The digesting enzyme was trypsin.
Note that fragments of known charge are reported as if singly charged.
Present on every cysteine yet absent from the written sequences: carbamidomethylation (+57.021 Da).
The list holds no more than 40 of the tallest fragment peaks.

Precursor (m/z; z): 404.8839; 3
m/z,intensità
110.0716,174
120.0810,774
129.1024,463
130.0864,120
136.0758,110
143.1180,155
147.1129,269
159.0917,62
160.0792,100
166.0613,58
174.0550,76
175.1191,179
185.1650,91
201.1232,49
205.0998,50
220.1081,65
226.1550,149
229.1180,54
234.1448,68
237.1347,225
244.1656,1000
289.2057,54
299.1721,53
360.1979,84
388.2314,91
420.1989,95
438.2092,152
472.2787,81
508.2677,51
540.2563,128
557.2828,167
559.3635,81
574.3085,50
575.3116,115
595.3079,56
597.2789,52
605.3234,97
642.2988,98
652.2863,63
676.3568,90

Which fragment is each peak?
147.1129 -> y1 +K; 244.1656 -> y2 +P; 472.2787 -> y4 +ID; 557.2828 -> y10(2+); 237.1347 -> b2 +VH; 438.2092 -> b4 +SN; 642.2988 -> b6 +FG; 129.1024 -> y1-H2O; 130.0864 -> y1-NH3; 226.1550 -> y2-H2O; 420.1989 -> b4-H2O; 201.1232 -> internal ID-CO; 229.1180 -> internal ID; 110.0716 -> immonium H; 120.0810 -> immonium F

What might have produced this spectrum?
VHSNFGVIDPK, 99%

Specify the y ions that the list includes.
y1, y2, y4 and y10.

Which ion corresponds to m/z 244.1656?
m/z 244.1656 is identified as y2, representing the last 2 residues (PK), charge 1+.

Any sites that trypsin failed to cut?
None were missed.

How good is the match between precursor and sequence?
Against the calculated m/z of 404.8839, the error is 0.0 ppm.